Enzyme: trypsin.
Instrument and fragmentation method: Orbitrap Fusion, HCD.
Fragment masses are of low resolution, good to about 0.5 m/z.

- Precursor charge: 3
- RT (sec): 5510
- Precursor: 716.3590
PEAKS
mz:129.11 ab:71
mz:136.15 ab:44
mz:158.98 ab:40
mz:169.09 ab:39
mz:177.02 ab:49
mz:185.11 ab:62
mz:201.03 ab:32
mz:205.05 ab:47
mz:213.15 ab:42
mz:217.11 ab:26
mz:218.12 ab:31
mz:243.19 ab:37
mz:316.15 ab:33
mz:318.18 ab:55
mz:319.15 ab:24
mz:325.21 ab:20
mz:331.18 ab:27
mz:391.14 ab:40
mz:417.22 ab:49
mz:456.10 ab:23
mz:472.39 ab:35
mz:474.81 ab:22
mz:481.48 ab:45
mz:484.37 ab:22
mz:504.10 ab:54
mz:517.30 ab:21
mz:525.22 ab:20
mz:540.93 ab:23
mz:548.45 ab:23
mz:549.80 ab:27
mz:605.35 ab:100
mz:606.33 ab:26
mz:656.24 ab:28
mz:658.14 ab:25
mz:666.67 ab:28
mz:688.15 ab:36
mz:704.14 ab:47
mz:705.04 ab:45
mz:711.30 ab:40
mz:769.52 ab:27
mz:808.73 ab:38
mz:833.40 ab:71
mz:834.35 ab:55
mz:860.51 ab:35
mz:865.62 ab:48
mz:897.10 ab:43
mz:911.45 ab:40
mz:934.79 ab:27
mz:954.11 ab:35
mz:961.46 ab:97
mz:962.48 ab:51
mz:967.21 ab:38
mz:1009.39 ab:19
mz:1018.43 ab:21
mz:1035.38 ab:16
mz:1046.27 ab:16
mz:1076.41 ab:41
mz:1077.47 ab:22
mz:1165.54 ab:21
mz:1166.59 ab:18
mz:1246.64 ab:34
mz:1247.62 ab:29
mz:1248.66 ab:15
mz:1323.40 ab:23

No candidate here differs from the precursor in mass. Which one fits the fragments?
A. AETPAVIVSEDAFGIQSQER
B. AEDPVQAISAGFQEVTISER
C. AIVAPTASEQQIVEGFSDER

B
Looking at matched b and y ions, we get 3 for A, 14 for B and 3 for C.

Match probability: 99%
Assignments: 605.35 is y5, 961.46 is y8, 833.40 is y7, 504.10 is y4, 962.48 is y8 isotope, 417.22 is y7++, 391.14 is y3, 711.30 is b7, 911.45 is b9, 316.15 is b3, 201.03 is b2, 606.33 is y5 isotope, 658.14 is b13++, 1165.54 is y10, 1166.59 is y10 isotope